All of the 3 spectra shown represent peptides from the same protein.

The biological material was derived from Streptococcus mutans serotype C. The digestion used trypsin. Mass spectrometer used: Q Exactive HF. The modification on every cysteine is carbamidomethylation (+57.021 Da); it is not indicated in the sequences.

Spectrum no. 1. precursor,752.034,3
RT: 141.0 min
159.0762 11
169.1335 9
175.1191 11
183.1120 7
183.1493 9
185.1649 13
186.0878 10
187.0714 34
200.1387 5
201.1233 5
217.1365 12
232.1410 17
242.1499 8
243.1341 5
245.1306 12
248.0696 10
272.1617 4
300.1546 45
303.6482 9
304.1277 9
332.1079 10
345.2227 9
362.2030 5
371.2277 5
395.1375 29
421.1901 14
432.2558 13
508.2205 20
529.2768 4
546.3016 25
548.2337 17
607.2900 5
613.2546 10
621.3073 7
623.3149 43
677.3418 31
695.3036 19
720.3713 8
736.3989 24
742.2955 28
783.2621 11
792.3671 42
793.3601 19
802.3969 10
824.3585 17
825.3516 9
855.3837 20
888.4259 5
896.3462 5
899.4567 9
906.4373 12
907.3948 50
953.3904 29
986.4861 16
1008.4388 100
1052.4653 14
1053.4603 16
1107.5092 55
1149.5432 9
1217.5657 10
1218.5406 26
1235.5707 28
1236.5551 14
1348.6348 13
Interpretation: GELVSCFLIQVTDDMNSIGR
ID confidence: confident, 99%
Other contenders: -
Labelled peaks: 159.08 is a2; 175.12 is y1; 183.11 is internal VT-H2O; 187.07 is b2; 201.12 is internal VT; 232.14 is y2; 242.15 is internal IQ; 243.13 is internal EL; 248.07 is internal SC; 272.16 is a3; 300.15 is b3; 332.11 is internal TDD; 345.22 is y3; 395.14 is internal SCF; 421.19 is internal CFL; 432.26 is y4; 508.22 is internal SCFL; 529.28 is y5-NH3; 546.30 is y5; 677.34 is y6; 792.37 is y7; 793.36 is b7; 888.43 is b8-H2O; 906.44 is b8; 907.39 is y8; 1008.44 is y9; 1107.51 is y10; 1217.57 is y11-H2O; 1218.54 is y11-NH3; 1235.57 is y11; 1348.63 is y12

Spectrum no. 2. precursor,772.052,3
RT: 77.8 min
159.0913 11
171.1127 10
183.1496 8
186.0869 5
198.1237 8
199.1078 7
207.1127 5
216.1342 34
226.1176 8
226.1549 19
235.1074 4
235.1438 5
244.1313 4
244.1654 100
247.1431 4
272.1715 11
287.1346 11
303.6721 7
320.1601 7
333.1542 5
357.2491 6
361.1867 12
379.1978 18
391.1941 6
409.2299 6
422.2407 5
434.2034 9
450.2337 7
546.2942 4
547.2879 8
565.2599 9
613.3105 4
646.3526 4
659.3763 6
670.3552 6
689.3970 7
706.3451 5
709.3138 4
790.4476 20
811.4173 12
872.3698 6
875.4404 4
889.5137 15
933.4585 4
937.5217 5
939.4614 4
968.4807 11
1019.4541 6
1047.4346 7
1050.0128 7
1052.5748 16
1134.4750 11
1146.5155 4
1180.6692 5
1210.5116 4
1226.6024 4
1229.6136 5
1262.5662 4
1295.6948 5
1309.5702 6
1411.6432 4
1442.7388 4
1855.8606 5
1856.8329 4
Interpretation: SKYADGSYFDKYVTGQFIPK
ID confidence: confident, 99%
Other contenders: -
Labelled peaks: 186.09 is internal GQ; 198.12 is b2-H2O; 199.11 is b2-NH3; 207.11 is internal YA-CO; 216.13 is b2; 226.15 is y2-H2O; 235.11 is internal YA; 244.13 is internal DK; 244.17 is y2; 287.13 is internal TGQ; 333.15 is internal GQF; 357.25 is y3; 361.19 is b3-H2O; 379.20 is b3; 391.19 is internal FDK; 422.24 is a4; 434.20 is internal TGQF; 450.23 is b4; 565.26 is b5; 689.40 is y6; 709.31 is b7; 790.45 is y7; 872.37 is b8; 875.44 is y15²⁺; 889.51 is y8; 968.48 is y17²⁺; 1019.45 is b9; 1050.01 is y18²⁺; 1052.57 is y9; 1134.48 is b10; 1180.67 is y10; 1262.57 is b11; 1295.69 is y11

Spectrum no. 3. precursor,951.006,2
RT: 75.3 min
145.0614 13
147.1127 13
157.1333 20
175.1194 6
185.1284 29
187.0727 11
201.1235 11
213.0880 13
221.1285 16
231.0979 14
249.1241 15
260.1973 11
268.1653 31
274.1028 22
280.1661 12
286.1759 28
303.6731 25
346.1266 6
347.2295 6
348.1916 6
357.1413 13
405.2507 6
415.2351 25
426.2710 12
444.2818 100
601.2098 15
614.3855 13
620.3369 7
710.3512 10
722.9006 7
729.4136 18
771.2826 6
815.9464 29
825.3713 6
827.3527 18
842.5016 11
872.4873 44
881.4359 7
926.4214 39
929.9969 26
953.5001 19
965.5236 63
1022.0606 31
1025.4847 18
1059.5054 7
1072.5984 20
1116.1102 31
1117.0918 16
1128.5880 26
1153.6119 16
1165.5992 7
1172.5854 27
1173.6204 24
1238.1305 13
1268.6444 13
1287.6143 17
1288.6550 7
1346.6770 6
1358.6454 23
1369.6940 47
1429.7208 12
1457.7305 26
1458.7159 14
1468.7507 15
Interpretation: ALTFVTDSSHIDAVPSIK
ID confidence: confident, 99%
Other contenders: -
Labelled peaks: 147.11 is y1; 157.13 is a2; 185.13 is b2; 187.07 is internal DA; 201.12 is internal VT; 221.13 is internal TF-CO; 249.12 is internal TF; 260.20 is y2; 268.17 is b3-H2O; 286.18 is b3; 347.23 is y3; 348.19 is internal TFV; 415.24 is b4-H2O; 426.27 is y4-H2O; 444.28 is y4; 614.39 is y6; 729.41 is y7; 842.50 is y8; 1059.51 is b10; 1153.61 is y11; 1172.59 is b11; 1268.64 is y12; 1287.61 is b12; 1358.65 is b13; 1369.69 is y13; 1457.73 is b14; 1468.75 is y14

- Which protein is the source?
  Ribonucleoside-diphosphate reductase (nrdE, A0AAX1K5T3).

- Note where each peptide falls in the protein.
  GELVSCFLIQVTDDMNSIGR (167-186), ALTFVTDSSHIDAVPSIK (435-452), SKYADGSYFDKYVTGQFIPK (520-539).

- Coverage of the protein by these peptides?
  58 of 719 residues; coverage 8%.